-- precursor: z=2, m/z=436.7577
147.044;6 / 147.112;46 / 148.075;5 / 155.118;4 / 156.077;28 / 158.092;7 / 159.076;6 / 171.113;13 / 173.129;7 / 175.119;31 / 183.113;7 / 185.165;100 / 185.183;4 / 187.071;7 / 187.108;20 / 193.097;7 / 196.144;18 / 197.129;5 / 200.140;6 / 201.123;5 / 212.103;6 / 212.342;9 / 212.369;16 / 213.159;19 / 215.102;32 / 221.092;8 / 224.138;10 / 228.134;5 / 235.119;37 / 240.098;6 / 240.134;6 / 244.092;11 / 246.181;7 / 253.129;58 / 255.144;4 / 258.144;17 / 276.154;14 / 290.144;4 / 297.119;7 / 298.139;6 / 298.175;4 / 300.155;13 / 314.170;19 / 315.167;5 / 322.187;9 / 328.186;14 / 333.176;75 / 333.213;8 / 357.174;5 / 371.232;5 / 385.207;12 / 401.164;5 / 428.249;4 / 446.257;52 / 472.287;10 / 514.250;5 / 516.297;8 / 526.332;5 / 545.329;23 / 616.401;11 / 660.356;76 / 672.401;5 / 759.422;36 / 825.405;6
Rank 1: IVDVIGEK (very high)
Molecular formula: C39H69N9O13
Calculated monoisotopic mass: 871.5015 Da
Matched intensity: 58%
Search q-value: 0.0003
Source protein: cAMP-dependent protein kinase type II-alpha regulatory subunit (PRKAR2A, P13861)
Protein positions: 273-280
Taxon: Homo sapiens
Peak labels: [(147.11, "y(1)"), (276.15, "y(2)"), (333.18, "y(3)"), (446.26, "y(4)"), (545.33, "y(5)"), (660.36, "y(6)"), (759.42, "y(7)"), (213.16, "b(2)"), (328.19, "b(3)"), (258.14, "y(2)-H2O"), (315.17, "y(3)-H2O"), (428.25, "y(4)-H2O"), (185.17, "a(2)"), (159.08, "internal GE-CO"), (171.11, "internal IG"), (187.07, "internal GE"), (187.11, "internal VD-CO"), (215.10, "internal VD"), (300.16, "internal IGE"), (314.17, "internal VDV"), (385.21, "internal DVIG")]

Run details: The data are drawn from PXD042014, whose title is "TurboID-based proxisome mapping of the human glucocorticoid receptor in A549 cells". Sample source (organism): Homo sapiens. The sample: strain: A549; material: cells; extract: streptavidin pull-down of biotinylated proteins. The peptides result from digestion with trypsin. How were the spectra acquired? On Q Exactive HF, using HCD.